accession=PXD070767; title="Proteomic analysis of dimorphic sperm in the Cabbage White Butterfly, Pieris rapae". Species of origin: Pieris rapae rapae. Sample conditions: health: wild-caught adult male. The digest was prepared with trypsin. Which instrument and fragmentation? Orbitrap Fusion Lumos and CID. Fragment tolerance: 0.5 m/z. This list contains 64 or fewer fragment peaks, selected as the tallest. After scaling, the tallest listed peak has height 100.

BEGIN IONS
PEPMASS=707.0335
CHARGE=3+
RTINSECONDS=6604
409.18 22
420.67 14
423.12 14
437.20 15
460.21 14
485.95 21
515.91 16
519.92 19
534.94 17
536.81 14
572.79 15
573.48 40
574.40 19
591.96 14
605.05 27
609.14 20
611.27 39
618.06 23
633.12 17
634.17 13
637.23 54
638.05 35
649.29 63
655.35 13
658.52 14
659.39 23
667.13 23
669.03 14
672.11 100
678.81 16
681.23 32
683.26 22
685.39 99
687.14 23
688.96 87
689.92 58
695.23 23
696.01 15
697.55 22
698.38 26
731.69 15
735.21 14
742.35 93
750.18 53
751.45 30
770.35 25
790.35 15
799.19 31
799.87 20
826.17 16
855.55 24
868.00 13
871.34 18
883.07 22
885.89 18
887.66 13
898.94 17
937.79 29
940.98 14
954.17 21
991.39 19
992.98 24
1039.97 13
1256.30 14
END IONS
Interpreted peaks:
mz,ion
409.18,y3 +YAR
637.23,y5 +DL
750.18,y6 +L
991.39,y8 +QI
667.13,y11++ +EVL
731.69,y12++ +E
685.39,b12++
742.35,b13++ +L
799.19,b14++ +D
937.79,b16++ +LY
770.35,b7-NH3
Candidate: LQSEAEEEVLQILDLYAR
Conf.: 90%
Other contenders: nothing close
Modified residues: none
Precursor mass error: -2.7 ppm
Backbone bonds with an ion: 8 of 17
From protein: Bifunctional glutamate/proline--tRNA ligase (PMACD_LOCUS3312, A0A821P8U1)
Position in protein: 1371-1388
Neutral mass: 2118.079 Da
Stretches of unproven order: L1-E6, E8-L10, Q11-I12, A17-R18